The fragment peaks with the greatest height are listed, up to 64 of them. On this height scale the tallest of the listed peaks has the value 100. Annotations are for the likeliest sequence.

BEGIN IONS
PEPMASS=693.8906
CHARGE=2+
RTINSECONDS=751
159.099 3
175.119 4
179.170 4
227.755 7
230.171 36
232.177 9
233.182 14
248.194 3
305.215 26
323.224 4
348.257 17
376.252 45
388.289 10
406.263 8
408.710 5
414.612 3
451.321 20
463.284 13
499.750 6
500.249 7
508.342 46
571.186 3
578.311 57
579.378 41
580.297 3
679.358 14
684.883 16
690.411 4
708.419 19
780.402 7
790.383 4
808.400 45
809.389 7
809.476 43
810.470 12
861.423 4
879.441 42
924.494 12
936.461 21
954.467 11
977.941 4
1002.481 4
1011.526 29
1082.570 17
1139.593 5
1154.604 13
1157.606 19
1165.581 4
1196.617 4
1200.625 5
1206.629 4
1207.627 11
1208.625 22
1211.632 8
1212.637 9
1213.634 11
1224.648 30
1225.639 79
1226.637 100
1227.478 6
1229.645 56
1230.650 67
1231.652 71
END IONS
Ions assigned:
451.32 → y1
508.34 → y2
579.38 → y3
708.42 → y4
809.48 → y5
924.49 → y6
1011.53 → y7
376.25 → b1
463.28 → b2
578.31 → b3
679.36 → b4
808.40 → b5
879.44 → b6
936.46 → b7
690.41 → y4-H2O
790.38 → b5-H2O
861.42 → b6-H2O
348.26 → a1
780.40 → a5
684.88 → p-H2O^2
305.22 → tag ion
Potential peptides:
- [TMTpro]-ASDTEAGK[TMTpro]	99%
Matched intensity: 42%; Cleavages seen: 7 of 7; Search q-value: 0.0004; From protein: Immunoglobulin superfamily member 3 (IGSF3, O75054); Protein's organism: Homo sapiens; Precursor neutral mass: 1385.767 Da; Stretches of unproven order: none

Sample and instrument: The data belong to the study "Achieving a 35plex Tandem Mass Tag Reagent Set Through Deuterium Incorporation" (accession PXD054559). The analysed material came from Homo sapiens. Cleavage enzyme: trypsin. The method of fragmentation was HCD.